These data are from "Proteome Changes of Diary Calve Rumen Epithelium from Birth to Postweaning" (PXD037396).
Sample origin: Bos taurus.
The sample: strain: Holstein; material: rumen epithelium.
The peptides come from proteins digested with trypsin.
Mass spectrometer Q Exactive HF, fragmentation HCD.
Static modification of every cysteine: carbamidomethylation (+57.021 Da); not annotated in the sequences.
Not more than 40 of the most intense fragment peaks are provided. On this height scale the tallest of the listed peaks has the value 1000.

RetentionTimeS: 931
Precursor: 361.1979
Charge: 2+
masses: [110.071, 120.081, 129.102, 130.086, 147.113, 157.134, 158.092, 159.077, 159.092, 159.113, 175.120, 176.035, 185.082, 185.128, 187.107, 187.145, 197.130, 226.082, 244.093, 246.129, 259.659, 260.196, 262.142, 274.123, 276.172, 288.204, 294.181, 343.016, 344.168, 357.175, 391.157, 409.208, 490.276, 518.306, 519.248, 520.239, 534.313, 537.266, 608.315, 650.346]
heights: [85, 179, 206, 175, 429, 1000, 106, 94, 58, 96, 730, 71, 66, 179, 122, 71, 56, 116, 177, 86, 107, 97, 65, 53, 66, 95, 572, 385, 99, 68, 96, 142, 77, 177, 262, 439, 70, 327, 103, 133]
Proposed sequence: ALGDAFK
Probability correct: 0.98
PTMs: none; Formula: C33H52N8O10; Calculated monoisotopic mass: 720.3806 Da; Mass error: +0.8 ppm; Matched intensity: 52%; Cleavages seen: 5 of 6; From protein: Coiled-coil domain containing 71 like (CCDC71L, A0A3Q1MRE2); Location: 81-87; Measured neutral mass: 720.381 Da
Fragment annotation: imm. F at 120.081 | y1-H2O at 129.102 | y1-NH3 at 130.086 | y1 at 147.113 | a2 at 157.134 | b2 at 185.128 | internal GDA at 244.093 | y2-H2O at 276.172 | y2 at 294.181 | b4 at 357.175 | y5-NH3 at 520.239 | y5 at 537.266 | y6 at 650.346